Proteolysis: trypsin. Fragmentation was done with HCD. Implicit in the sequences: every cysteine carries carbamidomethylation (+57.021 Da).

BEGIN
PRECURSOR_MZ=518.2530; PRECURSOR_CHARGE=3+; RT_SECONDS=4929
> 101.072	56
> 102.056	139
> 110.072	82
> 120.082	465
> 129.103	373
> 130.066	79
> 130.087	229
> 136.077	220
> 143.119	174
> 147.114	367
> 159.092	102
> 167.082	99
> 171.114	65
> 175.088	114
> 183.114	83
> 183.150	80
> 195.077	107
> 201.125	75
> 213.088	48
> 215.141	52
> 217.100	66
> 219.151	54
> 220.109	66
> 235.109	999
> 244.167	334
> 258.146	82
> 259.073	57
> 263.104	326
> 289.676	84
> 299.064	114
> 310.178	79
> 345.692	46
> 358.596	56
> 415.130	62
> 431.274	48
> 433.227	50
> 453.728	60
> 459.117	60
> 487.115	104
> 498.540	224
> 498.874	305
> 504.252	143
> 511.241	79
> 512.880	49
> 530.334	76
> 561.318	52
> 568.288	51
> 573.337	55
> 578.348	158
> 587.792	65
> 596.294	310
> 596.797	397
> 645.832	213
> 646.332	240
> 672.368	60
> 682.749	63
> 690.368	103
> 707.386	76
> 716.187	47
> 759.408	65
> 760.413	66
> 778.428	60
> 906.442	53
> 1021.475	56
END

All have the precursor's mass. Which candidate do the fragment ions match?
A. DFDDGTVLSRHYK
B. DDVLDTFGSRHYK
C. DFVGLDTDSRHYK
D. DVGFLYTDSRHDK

C: DFVGLDTDSRHYK.

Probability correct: 0.99
Peak identities: 110.072 = immonium H | 120.082 = immonium F | 129.103 = y(1)-H2O | 130.087 = y(1)-NH3 | 136.077 = immonium Y | 143.119 = internal GL-CO | 147.114 = y(1) | 171.114 = internal GL | 235.109 = a(2) | 263.104 = b(2) | 310.178 = y(2) | 345.692 = y(5)++ | 453.728 = y(7)++ | 511.241 = y(8)++ | 596.294 = y(10)++ | 596.797 = y(10)++ isotope | 645.832 = y(11)++ | 646.332 = y(11)++ isotope | 672.368 = y(5)-H2O | 690.368 = y(5) | 906.442 = y(7) | 1021.475 = y(8)